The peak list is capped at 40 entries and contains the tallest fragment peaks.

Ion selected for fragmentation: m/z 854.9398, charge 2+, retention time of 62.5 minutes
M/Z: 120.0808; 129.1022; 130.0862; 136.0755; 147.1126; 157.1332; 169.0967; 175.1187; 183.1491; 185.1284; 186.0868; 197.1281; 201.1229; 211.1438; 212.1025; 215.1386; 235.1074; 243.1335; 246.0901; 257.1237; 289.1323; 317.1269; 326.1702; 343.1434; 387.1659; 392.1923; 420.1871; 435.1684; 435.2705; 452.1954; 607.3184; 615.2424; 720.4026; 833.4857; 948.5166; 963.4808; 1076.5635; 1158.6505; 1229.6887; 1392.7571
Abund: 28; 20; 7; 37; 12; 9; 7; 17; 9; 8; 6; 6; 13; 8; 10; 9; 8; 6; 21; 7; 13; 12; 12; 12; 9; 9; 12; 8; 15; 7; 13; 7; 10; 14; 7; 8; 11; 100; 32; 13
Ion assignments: y(1) +R (175.1187); y(3) +FL (435.2705); y(5) +GD (607.3184); y(6) +I (720.4026); y(7) +I (833.4857); y(8) +D (948.5166); y(10) +PL (1158.6505); y(11) +A (1229.6887); y(12) +Y (1392.7571); b(3) +MGG (246.0901); b(4) +A (317.1269); a(4) (289.1323); internal AP (169.0967); internal PL-CO (183.1491); internal GGA (186.0868); internal PL (211.1438); internal AY (235.1074); internal PLD (326.1702); imm F (120.0808); imm Y (136.0755)
Rank 1: MGGAYAPLDIIGDFLR
Chance of being right: 99%
Formula: C78H121N19O22S; Error: -0.2 ppm; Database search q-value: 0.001; Protein match: Uroporphyrinogen decarboxylase (URO-D) domain-containing protein (TEPIRE1_0326, U4QKJ7); Protein positions: 208-223; Species: Tepidanaerobacter acetatoxydans; Observed mass: 1707.865 Da; Residues the ladder does not order: M1-G3, P7-L8, G12-D13, F14-L15

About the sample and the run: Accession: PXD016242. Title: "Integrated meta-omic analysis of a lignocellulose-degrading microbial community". Conditions of this sample: organism: SEM1b microbial consortium (Ruminiclostridium thermocellum, Coprothermobacter proteolyticus, Methanothermobacter thermautotrophicus and others); material: cells from culture; medium: spruce cellulose medium; time: 18 h. The protease here was trypsin. The instrument in this experiment was Q Exactive; ions were fragmented by HCD.